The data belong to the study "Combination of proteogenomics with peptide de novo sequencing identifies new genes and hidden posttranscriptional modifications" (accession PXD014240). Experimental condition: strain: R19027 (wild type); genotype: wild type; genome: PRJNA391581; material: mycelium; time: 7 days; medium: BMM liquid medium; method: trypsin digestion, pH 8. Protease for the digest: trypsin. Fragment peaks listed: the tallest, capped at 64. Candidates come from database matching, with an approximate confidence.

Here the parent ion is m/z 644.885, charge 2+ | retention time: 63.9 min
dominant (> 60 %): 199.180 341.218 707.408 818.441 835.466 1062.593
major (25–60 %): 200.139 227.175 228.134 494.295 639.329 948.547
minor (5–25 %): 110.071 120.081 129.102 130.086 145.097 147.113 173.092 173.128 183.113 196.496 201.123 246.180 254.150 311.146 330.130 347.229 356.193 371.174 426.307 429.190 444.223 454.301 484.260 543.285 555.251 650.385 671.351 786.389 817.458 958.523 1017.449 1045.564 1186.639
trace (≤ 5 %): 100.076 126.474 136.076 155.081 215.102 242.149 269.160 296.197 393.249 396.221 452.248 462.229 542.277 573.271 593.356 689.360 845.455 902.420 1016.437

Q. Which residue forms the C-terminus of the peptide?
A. Lysine, i.e. K.

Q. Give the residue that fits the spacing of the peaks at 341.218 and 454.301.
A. Here the gap is 113.083, a match for leucine or isoleucine (L/I) with its residue mass of 113.084.

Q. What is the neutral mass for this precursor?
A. In daltons, 1287.755, from (m/z − 1.00728) × 2.

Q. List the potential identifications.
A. LLNIQGGVFTVK (confidence 99%)

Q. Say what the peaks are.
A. y1 = 147.113, y2 = 246.180, y3 = 347.229, y4 = 494.295, y6 = 650.385, y7 = 707.408, y8 = 835.466, y9 = 948.547, y10 = 1062.593, b2 = 227.175, b3 = 341.218, b4 = 454.301, y1-H2O = 129.102, y1-NH3 = 130.086, y8-H2O = 817.458, y8-NH3 = 818.441, y10-NH3 = 1045.564, a2 = 199.180, a4 = 426.307, internal TV-CO = 173.128, internal TV-H2O = 183.113, internal LN-CO = 200.139, internal TV = 201.123, internal LN = 228.134, internal IQ = 242.149, internal NIQ = 356.193, imm F = 120.081

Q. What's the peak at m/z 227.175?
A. The ion b2 gives the peak at m/z 227.175; it corresponds to the first 2 residues (LL), charge 1+.